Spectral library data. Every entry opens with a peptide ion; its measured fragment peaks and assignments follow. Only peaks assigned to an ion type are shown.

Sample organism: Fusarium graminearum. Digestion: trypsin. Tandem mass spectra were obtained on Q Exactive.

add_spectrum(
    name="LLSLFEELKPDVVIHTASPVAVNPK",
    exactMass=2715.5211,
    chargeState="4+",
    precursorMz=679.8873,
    peaks=[(199.18, 100, "a2"), (201.12, 17, "internal LS"), (213.09, 6, "internal PD"), (226.16, 11, "y2-H2O"), (227.18, 32, "b2"), (239.11, 6, "internal HT"), (242.19, 6, "internal LK"), (244.17, 53, "y2"), (249.12, 5, "internal FE-CO"), (259.09, 7, "internal EE"), (277.12, 17, "internal FE"), (296.20, 16, "b3-H2O"), (312.16, 11, "internal PDV"), (314.21, 11, "b3"), (341.18, 18, "y3-NH3"), (348.19, 9, "internal SLF"), (358.21, 23, "y3"), (406.16, 23, "internal FEE"), (411.22, 14, "internal PDVV"), (457.28, 7, "y4"), (477.24, 8, "internal SLFE"), (481.28, 6, "internal PVAVN"), (519.25, 8, "internal LFEE"), (528.32, 11, "y5"), (551.81, 15, "y11-H2O^2"), (560.81, 13, "y11^2"), (661.37, 6, "internal PDVVIH"), (724.44, 28, "y7"), (764.09, 7, "y21^3"), (811.47, 27, "y8"), (813.46, 13, "y16-H2O^2"), (822.46, 27, "y16^2"), (830.79, 15, "y23^3"), (882.50, 34, "y9"), (886.51, 11, "y17^2"), (983.55, 47, "y10"), (1072.10, 6, "y20^2"), (1120.62, 29, "y11"), (1233.70, 9, "y12"), (1643.92, 6, "y16")]
)
Posterior probability: 0.99